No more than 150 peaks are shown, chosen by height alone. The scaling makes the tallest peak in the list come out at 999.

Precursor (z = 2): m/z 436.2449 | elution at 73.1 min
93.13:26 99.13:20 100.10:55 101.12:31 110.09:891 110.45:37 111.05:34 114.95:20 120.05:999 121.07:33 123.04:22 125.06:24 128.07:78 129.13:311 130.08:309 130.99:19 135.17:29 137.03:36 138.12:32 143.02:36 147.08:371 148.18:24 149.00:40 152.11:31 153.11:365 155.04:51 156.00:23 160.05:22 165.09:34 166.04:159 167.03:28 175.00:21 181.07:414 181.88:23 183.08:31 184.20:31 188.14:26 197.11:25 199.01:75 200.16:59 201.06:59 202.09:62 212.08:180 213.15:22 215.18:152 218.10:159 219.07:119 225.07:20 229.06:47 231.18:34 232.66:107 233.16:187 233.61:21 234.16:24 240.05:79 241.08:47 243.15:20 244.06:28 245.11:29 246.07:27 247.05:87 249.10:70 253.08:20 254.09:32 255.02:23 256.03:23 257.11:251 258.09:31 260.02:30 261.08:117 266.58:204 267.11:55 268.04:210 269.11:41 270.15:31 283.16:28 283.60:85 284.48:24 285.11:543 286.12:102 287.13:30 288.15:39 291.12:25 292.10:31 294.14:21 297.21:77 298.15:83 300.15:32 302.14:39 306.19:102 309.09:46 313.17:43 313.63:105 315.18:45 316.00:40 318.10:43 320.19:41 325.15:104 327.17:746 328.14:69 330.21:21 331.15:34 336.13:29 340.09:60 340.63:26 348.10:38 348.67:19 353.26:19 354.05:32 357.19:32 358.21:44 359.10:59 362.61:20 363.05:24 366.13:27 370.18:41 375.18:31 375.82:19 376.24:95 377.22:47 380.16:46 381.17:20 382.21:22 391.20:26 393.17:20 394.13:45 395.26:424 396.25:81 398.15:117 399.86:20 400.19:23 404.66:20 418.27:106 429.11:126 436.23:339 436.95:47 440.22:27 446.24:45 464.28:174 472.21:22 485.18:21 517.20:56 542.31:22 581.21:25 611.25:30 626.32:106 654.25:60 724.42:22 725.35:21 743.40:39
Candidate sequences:
1) KVVHM(ox)NK	probable
Formula: C37H66N12O10S; Calculated monoisotopic mass: 870.4746 Da; Explained intensity: 22%; Backbone bonds with an ion: 4 of 6; Measured neutral mass: 870.475 Da; Residues the ladder does not order: K1-V3
Labelled peaks: 110.09 [imm. H] | 129.13 [y1-H2O] | 147.08 [y1] | 232.66 [b4++] | 261.08 [y2] | 306.19 [b5++] | 327.17 [b3] | 464.28 [b4] | 611.25 [b5]

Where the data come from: Digest: trypsin. Fragmentation = HCD. MS2 resolution: low (0.5 m/z tolerance).